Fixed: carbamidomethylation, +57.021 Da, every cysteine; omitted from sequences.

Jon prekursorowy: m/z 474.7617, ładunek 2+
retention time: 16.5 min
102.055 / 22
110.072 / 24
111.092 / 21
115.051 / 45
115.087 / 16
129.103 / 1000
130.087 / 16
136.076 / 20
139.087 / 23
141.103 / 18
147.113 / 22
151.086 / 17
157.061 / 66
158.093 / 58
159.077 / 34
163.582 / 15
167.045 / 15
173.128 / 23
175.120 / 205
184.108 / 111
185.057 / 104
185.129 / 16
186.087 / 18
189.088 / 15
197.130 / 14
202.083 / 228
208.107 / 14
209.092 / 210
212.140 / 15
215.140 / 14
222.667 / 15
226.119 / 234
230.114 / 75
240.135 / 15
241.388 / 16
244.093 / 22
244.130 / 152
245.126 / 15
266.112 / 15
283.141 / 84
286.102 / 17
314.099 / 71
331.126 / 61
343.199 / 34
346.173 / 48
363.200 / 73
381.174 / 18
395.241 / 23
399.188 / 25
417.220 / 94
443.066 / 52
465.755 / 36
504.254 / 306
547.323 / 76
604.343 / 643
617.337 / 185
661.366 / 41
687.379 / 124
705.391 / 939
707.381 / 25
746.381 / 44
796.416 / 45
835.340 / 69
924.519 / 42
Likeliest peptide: DKTGALTSR (99%)
Modified residues: none
Formula: C38H69N13O15
Calculated mass: 947.5036 Da
Mass error: +5.5 ppm
Backbone bonds with an ion: 5 of 8
Source protein: Butyryl-CoA:acetate CoA-transferase (HMPREF9195_00256, A0AA87TFH0)
Position in protein: 369-377
Observed mass: 947.509 Da
Ions assigned: 158.093 y1-NH3; 159.077 int(TG); 175.120 y1; 185.129 int(AL); 189.088 int(TS); 197.130 int(LT-H2O); 215.140 int(LT); 226.119 b2-H2O; 230.114 int(TGA); 244.130 b2; 245.126 y2-NH3; 343.199 int(TGAL); 346.173 y3-NH3; 363.200 y3; 465.755 p-H2O^2; 547.323 y5; 604.343 y6; 705.391 y7

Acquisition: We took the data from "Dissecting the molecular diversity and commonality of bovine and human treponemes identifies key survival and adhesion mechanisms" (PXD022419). Recorded for this sample: organism: Treponema sp. T19; material: cell pellet. Protein digestion was performed with trypsin. Instrument = Q Exactive.